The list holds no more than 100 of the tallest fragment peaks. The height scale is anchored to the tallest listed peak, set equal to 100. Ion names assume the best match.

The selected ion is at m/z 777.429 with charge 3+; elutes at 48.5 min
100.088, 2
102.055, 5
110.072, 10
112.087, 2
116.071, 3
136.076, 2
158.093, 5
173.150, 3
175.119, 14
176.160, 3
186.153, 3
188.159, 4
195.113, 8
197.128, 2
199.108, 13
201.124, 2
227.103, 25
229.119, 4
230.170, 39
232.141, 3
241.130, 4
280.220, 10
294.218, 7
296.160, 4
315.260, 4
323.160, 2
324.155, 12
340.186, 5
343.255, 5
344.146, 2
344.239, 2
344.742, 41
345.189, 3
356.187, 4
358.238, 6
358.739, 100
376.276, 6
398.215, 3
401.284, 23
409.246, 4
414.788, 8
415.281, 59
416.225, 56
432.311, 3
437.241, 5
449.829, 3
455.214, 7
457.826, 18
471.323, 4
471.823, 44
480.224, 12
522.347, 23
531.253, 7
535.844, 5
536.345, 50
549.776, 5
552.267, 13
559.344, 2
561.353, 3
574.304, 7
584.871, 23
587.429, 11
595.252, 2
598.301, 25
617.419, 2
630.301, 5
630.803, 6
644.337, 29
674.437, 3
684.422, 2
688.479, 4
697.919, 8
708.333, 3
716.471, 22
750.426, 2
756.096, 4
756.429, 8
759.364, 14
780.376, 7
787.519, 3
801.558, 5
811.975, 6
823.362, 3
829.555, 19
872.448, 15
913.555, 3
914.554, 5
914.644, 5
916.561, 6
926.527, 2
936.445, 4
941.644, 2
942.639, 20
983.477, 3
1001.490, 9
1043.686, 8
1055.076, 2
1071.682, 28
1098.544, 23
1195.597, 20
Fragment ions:
175.119	y1 +R
480.224	y4 +ASM[+15.9949]
595.252	y5 +D
708.333	y6 +L
823.362	y7 +D
936.445	y8 +I
630.301	y11(2+) +PPE
587.429	b1 +[+229.1629]-K[+229.1629]
294.218	b1(2+)
716.471	b2 +E
358.739	b2(2+)
829.555	b3 +I
415.281	b3(2+)
942.639	b4 +L
471.823	b4(2+)
1071.682	b5 +E
536.345	b5(2+)
584.871	b6(2+) +P
697.919	b8(2+) +PE
811.975	b10(2+) +ID
158.093	y1-NH3
345.189	y3-CH4SO
416.225	y4-CH4SO
531.253	y5-CH4SO
644.337	y6-CH4SO
759.364	y7-CH4SO
872.448	y8-CH4SO
1001.490	y9-CH4SO
1098.544	y10-CH4SO
1195.597	y11-CH4SO
598.301	y11-CH4SO(2+)
688.479	a2
801.558	a3
914.644	a4
1043.686	a5
756.096	precursor-CH4SO(3+)
195.113	int. PP
199.108	int. EP-CO
201.124	int. ID-CO
227.103	int. EP
229.119	int. ID
324.155	int. EPP
340.186	int. LEP
344.146	int. DLD
437.241	int. LEPP
455.214	int. PEID
552.267	int. PPEID
102.055	immonium E
112.087	immonium R-NH3
230.170	intact tag
630.803	y11(2+) iso1
756.429	precursor-CH4SO(3+) iso1
Proposed peptide: [+229.1629]-K[+229.1629]EILEPPEIDLDASM[+15.9949]R
Probability correct: 99%
Monoisotopic mass: 2329.2605 Da | Explained intensity: 75% | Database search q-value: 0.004 | Protein's organism: Mus musculus | Observed mass: 2329.265 Da | Order not shown by the fragments: P7-E8, A13-M15

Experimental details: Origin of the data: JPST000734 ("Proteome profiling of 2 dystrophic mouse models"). Sample: Mus musculus. Sample conditions: strain: C57BL/6 background; material: tibialis anterior muscle; health: mixed: healthy and Duchenne muscular dystrophy models; time: 80 weeks of age; multiplexed genotypes: wild type, mdx, mdx52 (3 mice each); fraction: IEF fraction 29. enzyme=trypsin. Instrument and fragmentation method: Q Exactive, HCD.